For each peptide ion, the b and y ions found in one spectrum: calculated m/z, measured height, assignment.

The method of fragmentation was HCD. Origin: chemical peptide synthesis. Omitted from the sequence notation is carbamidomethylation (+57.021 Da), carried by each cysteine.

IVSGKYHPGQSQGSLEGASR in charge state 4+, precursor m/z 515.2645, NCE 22
390.210 999 = y4+
519.252 915 = y5+
713.857 795 = b14++
670.341 402 = b13++
770.399 400 = b15++
705.840 350 = y14++
632.336 228 = y6+
641.831 176 = b12++
213.160 165 = b2+
476.241 140 = b14+++
428.223 93 = b12+++
333.188 88 = y3+
316.672 83 = y6++
262.151 70 = y2+
447.230 65 = b13+++
388.698 63 = y8++
615.966 62 = y18+++

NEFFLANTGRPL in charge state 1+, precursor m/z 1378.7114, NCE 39
391.161 999 = b3+
244.093 805 = b2+
229.155 363 = y2+
538.230 134 = b4+

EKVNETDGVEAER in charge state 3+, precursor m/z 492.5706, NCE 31
504.241 999 = y4+
375.199 354 = y3+
175.119 295 = y1+
660.331 241 = y6+
775.358 135 = y7+
603.310 132 = y5+
873.395 116 = b8+
304.162 76 = y2+
600.299 70 = b5+
816.373 44 = b7+
258.145 36 = b2+
471.256 29 = b4+
302.158 26 = y5++
357.213 23 = b3+

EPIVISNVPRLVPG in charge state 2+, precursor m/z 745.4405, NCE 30
938.542 999 = y9+
1051.626 788 = y10+
173.092 758 = y2+
638.398 347 = y6+
1150.694 319 = y11+
439.255 230 = b4+
851.510 230 = y8+
1317.789 197 = b12+
340.187 135 = b3+
737.467 99 = y7+
227.103 90 = b2+
1263.778 85 = y12+
552.339 76 = b5+
272.160 44 = y3+
659.398 38 = b12++
609.864 38 = b11++

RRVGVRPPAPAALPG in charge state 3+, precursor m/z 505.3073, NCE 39
173.092 999 = y2+
614.873 447 = b12++
579.354 244 = b11++
671.415 110 = b13++
495.309 30 = b9++
286.176 21 = y3+
157.108 19 = b2++
543.836 16 = b10++
313.210 10 = b2+
724.469 7 = b6+
568.368 6 = b5+
362.738 5 = b6++